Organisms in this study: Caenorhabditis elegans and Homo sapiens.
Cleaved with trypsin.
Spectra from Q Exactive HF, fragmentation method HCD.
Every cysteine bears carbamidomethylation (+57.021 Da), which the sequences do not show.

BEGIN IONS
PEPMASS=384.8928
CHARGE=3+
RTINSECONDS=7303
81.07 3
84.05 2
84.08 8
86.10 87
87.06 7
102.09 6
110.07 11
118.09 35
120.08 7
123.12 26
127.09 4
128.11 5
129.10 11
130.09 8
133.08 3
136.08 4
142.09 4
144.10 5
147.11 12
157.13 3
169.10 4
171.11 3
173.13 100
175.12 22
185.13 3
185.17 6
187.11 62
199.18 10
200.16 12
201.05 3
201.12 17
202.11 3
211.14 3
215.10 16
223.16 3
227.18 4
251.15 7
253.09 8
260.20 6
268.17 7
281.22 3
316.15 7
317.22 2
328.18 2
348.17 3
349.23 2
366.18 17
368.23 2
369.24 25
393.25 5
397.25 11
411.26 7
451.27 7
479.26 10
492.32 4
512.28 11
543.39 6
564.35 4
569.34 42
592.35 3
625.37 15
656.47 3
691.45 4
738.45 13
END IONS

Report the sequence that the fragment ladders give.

The neutral mass of the precursor (m/z 384.8928, 3+) is 1151.657 Da.

y ions, from the C-terminus, starting at water plus a proton (19.018):
y1 147.11: +128.09 = K
y2 260.20: +113.09 = L/I
y3 397.25: +137.05 = H
y4 512.28: +115.03 = D
y5 625.37: +113.09 = L/I
y6 738.45: +113.08 = L/I
Last y ion to whole peptide (MH+): 414.21 = an unassigned stretch

The b ions, taken from the N-terminus, build up from a proton (1.007):
b2 201.12: +200.11 = a gap consistent with L/I + S, or T + V
b3 316.15: +115.03 = D

Across the two ladders, b 316.15 to the complement of y 738.45: 99.07 = V

Together the steps give {200.11}DVLLDHLK, with each open stretch written as its mass. Leu and Ile weigh the same, so both are written L.

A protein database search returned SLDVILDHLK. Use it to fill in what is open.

The gap of 200.11 is SL, calculated 200.116.
Calculated mass 1151.655 Da; observed 1151.657 Da.

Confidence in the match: firm
Fragment assignments: immonium K-NH3 (84.08), immonium L/I (86.10), immonium H (110.07), y1-H2O (129.10), y1-NH3 (130.09), y1 (147.11), a2 (173.13), b2 (201.12), y2 (260.20), b3 (316.15), LDH internal (366.18), y3 (397.25), ILDH internal (479.26), y4 (512.28), y5 (625.37), y6 (738.45)